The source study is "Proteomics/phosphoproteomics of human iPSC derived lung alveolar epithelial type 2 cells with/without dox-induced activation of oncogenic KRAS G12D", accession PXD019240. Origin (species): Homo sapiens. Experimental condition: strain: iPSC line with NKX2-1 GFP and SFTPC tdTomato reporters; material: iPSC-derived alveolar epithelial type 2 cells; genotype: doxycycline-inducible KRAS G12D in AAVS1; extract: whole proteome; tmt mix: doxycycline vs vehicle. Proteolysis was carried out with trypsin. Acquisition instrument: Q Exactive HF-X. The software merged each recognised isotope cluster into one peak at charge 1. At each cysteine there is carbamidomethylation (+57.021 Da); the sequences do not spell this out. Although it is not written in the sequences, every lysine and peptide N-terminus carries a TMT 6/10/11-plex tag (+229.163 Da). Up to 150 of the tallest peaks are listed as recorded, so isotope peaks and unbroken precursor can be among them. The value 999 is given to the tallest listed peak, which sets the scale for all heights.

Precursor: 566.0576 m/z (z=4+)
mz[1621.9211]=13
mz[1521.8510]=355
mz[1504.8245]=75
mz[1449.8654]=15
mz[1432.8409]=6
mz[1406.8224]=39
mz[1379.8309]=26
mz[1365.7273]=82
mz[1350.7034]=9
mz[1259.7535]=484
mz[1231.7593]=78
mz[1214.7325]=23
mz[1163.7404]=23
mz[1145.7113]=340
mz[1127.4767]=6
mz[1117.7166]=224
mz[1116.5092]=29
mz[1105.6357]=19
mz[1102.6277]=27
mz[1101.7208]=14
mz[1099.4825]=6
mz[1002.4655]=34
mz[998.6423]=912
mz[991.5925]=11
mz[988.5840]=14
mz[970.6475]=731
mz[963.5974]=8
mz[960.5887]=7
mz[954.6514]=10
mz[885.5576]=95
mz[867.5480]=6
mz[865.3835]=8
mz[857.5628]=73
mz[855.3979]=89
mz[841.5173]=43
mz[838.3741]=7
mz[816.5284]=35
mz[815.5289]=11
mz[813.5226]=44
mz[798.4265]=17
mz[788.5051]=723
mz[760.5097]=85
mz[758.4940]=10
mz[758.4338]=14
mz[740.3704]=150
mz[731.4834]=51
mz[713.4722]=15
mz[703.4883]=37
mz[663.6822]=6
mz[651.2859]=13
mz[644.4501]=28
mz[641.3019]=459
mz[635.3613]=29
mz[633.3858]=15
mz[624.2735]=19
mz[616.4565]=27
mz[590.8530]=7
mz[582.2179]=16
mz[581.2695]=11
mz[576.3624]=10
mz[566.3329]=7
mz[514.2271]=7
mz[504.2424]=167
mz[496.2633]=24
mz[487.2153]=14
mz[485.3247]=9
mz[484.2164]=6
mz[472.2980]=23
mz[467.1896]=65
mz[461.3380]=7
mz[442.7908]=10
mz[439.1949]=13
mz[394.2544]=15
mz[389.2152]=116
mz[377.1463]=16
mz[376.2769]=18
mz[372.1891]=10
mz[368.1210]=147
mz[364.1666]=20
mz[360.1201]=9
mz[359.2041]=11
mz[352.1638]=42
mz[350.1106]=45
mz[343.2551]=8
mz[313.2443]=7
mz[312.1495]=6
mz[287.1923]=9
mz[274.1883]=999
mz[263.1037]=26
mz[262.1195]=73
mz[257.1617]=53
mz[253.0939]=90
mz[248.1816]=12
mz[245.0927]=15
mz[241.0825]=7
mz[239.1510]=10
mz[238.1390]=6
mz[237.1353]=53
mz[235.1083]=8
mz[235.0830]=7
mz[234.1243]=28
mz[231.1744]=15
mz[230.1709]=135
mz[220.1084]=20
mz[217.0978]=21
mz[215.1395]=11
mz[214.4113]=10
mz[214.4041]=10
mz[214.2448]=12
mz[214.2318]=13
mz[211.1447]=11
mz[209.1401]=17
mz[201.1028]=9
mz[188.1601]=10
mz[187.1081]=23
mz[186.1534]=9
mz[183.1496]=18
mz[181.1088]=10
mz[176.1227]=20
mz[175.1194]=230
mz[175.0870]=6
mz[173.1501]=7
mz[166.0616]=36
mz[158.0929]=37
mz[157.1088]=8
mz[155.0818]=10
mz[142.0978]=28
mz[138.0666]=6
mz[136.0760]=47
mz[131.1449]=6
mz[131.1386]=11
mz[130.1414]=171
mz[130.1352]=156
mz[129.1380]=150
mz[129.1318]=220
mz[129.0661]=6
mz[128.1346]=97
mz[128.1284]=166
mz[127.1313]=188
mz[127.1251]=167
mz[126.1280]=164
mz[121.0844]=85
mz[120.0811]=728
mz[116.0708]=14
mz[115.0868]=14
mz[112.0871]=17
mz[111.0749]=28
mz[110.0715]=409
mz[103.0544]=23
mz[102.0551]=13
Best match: GKSGPLFNFDVHDDVR
Match confidence: 0.99
Other possibilities: none found
Modified residues: only the fixed ones
Molecular formula: C96[13C]8H159N25[15N]2O29
Backbone bonds with an ion: 15 of 15
Precursor neutral mass: 2260.201 Da
Fragment annotation: imm(H) 110.0715, imm(H)+i 111.0749, imm(R-NH3) 112.0871, imm(F) 120.0811, imm(F)+i 121.0844, reporter 126.1280, reporter 127.1251, reporter 127.1313, reporter 128.1284, reporter 128.1346, reporter 129.1318, reporter 129.1380, reporter 130.1352, reporter 130.1414, reporter 131.1386, reporter 131.1449, internal GP 155.0818, y1-H2O 157.1088, y1-NH3 158.0929, y1 175.1194, y1+i 176.1227, internal PL-CO 183.1496, internal VH-CO 209.1401, internal PL 211.1447, whole tag 230.1709, whole tag+i 231.1744, internal FN-CO 234.1243, internal FD-CO 235.1083, internal VH 237.1353, internal VH+i 238.1390, internal HD 253.0939, y2-NH3 257.1617, internal FN 262.1195, internal FD 263.1037, y2 274.1883, b1 287.1923, y5-H2O(2+) 312.1495, internal DVH 352.1638, internal HDD 368.1210, y3-NH3 372.1891, internal NFD 377.1463, y3 389.2152, internal DVHD 467.1896, y4-NH3 487.2153, y4 504.2424, a2 616.4565, y5-NH3 624.2735, y5 641.3019, b2 644.4501, a3 703.4883, b3-H2O 713.4722, b3 731.4834, y6 740.3704, a4 760.5097, b4 788.5051, y7-NH3 838.3741, y7 855.3979, a5 857.5628, b5-H2O 867.5480, b5 885.5576, a6 970.6475, b6 998.6423, y8 1002.4655, y9-NH3 1099.4825, y9 1116.5092, a7 1117.7166, b7 1145.7113, a8 1231.7593, b8 1259.7535, b9 1406.8224, b10-NH3 1504.8245, b10 1521.8510